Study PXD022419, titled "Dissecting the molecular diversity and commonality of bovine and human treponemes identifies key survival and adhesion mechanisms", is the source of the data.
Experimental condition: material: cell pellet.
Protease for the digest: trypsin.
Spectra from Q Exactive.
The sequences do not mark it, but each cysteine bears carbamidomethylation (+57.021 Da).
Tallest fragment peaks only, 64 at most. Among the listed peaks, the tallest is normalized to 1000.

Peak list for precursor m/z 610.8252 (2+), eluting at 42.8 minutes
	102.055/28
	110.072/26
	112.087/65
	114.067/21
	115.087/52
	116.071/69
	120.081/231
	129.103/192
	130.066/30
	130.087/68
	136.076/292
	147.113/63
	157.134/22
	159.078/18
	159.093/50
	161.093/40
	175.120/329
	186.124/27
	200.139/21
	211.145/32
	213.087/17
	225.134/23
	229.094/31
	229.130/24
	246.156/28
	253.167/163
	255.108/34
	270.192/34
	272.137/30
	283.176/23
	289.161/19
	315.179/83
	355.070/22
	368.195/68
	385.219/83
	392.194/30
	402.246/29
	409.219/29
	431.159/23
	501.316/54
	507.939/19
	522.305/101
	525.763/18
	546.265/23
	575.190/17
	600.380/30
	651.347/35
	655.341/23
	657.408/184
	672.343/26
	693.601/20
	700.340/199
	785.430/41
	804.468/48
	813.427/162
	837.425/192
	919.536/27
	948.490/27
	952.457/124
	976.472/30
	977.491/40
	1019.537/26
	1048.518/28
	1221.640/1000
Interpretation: TSNNFGVVLNR
Est. probability: 99%
Modifications: none
Precursor error: +4.0 ppm
Share of listed intensity explained: 23%
Backbone bonds with an ion: 7 of 10
Peak identities: {"112.087": "imm R-NH3", "120.081": "imm F", "161.093": "a2", "175.120": "y1", "272.137": "y2-NH3", "289.161": "y2", "385.219": "y3-NH3", "402.246": "y3", "501.316": "y4", "600.380": "y5", "657.408": "y6", "804.468": "y7"}
Probably mixed in: LRDWELYAR (2+, m/z 611.32): y2 246.156, b2 270.192, y3 409.219, y4 522.305, y5 651.347, b5 700.340, b6 813.427, y6 837.425, y7 952.457